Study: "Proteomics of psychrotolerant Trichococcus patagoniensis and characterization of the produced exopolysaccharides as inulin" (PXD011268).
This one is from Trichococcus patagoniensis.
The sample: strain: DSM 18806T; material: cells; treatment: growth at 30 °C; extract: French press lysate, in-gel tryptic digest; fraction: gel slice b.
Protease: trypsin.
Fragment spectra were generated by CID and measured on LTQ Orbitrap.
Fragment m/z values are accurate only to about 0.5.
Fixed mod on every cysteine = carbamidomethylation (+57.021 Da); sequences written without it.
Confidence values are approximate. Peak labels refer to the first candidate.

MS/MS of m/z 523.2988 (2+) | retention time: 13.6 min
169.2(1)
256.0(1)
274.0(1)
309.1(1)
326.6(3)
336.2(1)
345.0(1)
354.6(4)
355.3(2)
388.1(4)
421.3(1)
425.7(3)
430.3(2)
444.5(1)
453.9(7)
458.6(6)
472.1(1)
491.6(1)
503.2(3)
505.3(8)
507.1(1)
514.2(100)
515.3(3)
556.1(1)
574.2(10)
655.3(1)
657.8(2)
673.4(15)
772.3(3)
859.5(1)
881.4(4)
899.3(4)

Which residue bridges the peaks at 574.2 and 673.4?
A gap of 99.2 fits valine (V), residue mass 99.1.

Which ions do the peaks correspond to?
388.1 [y3], 503.2 [y4], 574.2 [y5], 673.4 [y6], 772.3 [y7], 458.6 [y9++], 274.0 [b3], 472.1 [b5], 899.3 [b9], 881.4 [b9-H2O], 514.2 [precursor-H2O++]

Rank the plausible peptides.
EGSVVADKIK, confident, 99%

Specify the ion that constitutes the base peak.
m/z 514.2 is precursor-H2O++: the whole peptide after loss of water.

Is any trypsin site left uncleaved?
1 missed: after K8.

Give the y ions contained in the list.
y3, y4, y5, y6, y7 and y9.